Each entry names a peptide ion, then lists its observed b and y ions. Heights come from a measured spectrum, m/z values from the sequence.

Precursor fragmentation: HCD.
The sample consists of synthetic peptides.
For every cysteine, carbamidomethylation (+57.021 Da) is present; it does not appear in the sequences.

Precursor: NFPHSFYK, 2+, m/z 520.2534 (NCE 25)
147.1128 | 4 "y1"
262.1186 | 20 "b2"
310.1761 | 1 "y2"
341.1714 | 4 "y5++"
359.1714 | 2 "b3"
389.6978 | 40 "y6++"
457.2445 | 1 "y3"
463.2320 | 11 "y7++"
544.2766 | 7 "y4"
681.3355 | 6 "y5"
778.3882 | 100 "y6"
893.3940 | 3 "b7"

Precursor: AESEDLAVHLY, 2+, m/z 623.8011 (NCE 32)
182.0812 | 13 "y1"
201.0870 | 79 "b2"
288.1190 | 14 "b3"
295.1652 | 11 "y2"
432.2242 | 100 "y3"
531.2925 | 25 "y4"
532.1885 | 4 "b5"
602.3297 | 38 "y5"
645.2726 | 2 "b6"
715.4138 | 22 "y6"
716.3098 | 2 "b7"
815.3781 | 2 "b8"
830.4407 | 38 "y7"
952.4371 | 3 "b9"
959.4833 | 14 "y8"
1046.5153 | 52 "y9"

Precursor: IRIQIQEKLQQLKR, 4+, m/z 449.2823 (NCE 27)
256.1712 | 22 "b4++"
393.2532 | 11 "y6++"
416.2980 | 11 "y3"
457.3007 | 33 "y7++"
511.3351 | 100 "b4"
521.8220 | 78 "y8++"
561.0126 | 22 "y13+++"
585.8513 | 56 "y9++"
624.4191 | 33 "b5"
642.3933 | 22 "y10++"

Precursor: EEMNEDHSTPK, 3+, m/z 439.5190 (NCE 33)
147.1128 | 39 "y1"
244.1656 | 100 "y2"
259.0925 | 9 "b2"
285.1557 | 23 "y5++"
342.6692 | 22 "y6++"
345.2133 | 15 "y3"
407.1905 | 24 "y7++"
432.2453 | 25 "y4"
464.2120 | 77 "y8++"
529.7322 | 27 "y9++"
569.3042 | 33 "y5"
684.3311 | 31 "y6"
813.3737 | 21 "y7"
927.4166 | 26 "y8"

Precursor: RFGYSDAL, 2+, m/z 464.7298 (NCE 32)
132.1019 | 26 "y1"
203.1390 | 7 "y2"
361.1983 | 6 "b3"
524.2616 | 11 "b4"
611.2936 | 5 "b5"
726.3206 | 100 "b6"
797.3577 | 22 "b7"

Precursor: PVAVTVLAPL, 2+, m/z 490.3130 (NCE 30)
132.1019 | 2 "y1"
197.1284 | 3 "b2"
229.1547 | 100 "y2"
268.1656 | 9 "b3"
300.1918 | 5 "y3"
367.2340 | 10 "b4"
468.2816 | 5 "b5"
567.3501 | 10 "b6"
680.4341 | 6 "b7"

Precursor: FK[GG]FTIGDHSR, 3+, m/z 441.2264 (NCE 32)
175.1190 | 8 "y1"
200.1086 | 16 "y3++"
257.6221 | 6 "y4++"
262.1510 | 18 "y2"
286.1328 | 16 "y5++"
342.6748 | 15 "y6++"
390.2136 | 9 "b2"
393.1987 | 13 "y7++"
399.2099 | 48 "y3"
462.2347 | 2 "b7++"
466.7329 | 20 "y8++"
514.2368 | 14 "y4"
537.2820 | 6 "b3"
571.2583 | 100 "y5"
587.8018 | 3 "y9++"
638.3297 | 10 "b4"
684.3423 | 43 "y6"
785.3900 | 31 "y7"
932.4584 | 14 "y8"

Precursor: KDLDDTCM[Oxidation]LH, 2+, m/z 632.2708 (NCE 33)
156.0768 | 100 "y1"
244.1292 | 8 "b2"
269.1608 | 14 "y2"
357.2133 | 4 "b3"
416.1962 | 3 "y3"
472.2402 | 4 "b4"
576.2269 | 2 "y4"
587.2672 | 2 "b5"
677.2745 | 6 "y5"
688.3148 | 2 "b6"
792.3015 | 2 "y6"
848.3455 | 3 "b7"
907.3284 | 5 "y7"
1020.4125 | 4 "y8"
1135.4395 | 4 "y9"

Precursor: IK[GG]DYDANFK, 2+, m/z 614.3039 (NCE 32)
147.1128 | 16 "y1"
294.1812 | 23 "y2"
356.2292 | 7 "b2"
408.2242 | 9 "y3"
479.2613 | 21 "y4"
557.7618 | 32 "y8++"
594.2882 | 10 "y5"
749.3464 | 8 "b5"
757.3515 | 31 "y6"
820.3835 | 8 "b6"
872.3785 | 100 "y7"
934.4265 | 7 "b7"
1114.5164 | 23 "y8"

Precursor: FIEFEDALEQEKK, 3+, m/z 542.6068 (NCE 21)
261.1598 | 16 "b2"
275.2078 | 2 "y2"
390.2024 | 2 "b3"
423.2400 | 1 "y7++"
545.2748 | 3 "y9++"
618.8090 | 13 "y10++"
661.3515 | 1 "y5"
683.3303 | 100 "y11++"
739.8723 | 11 "y12++"